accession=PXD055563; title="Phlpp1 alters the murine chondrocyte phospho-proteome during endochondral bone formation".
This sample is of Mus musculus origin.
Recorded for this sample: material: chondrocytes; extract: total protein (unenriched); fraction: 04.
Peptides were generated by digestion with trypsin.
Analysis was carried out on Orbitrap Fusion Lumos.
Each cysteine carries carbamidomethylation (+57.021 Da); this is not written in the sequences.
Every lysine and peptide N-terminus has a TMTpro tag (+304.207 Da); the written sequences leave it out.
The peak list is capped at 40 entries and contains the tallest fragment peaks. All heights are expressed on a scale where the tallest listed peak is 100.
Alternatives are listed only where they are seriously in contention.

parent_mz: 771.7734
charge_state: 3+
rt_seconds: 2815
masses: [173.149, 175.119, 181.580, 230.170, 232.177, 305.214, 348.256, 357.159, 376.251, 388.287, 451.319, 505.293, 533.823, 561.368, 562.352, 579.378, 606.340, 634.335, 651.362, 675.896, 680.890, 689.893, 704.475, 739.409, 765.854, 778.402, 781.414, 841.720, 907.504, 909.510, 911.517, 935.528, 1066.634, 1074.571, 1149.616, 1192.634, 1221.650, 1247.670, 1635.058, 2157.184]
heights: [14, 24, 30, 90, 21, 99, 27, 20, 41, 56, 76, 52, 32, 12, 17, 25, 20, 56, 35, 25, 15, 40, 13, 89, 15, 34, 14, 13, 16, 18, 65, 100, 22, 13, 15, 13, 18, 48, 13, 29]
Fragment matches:
ion	m/z
y5	935.528
whole tag	305.214
y3	739.409
y1	451.319
b3	634.335
b2	505.293
y8	1247.670
b1	376.251
b7^2	689.893
b4^2	533.823
a1	348.256
y2	579.378
b4	1066.634
internal PVC	357.159
a3	606.340
y2-NH3	562.352
b7-H2O^2	680.890
y2-H2O	561.368
Proposed peptide: AEEKPSQPVCQK
Probability correct: 0.99
Alternative assignments: none
PTMs: only the fixed ones
Molecular formula: C82[13C]21H172N20[15N]6O30S
Theoretical neutral mass: 2312.2980 Da
Intensity explained: 58%
Cleavages seen: 8 of 11
Organism: Mus musculus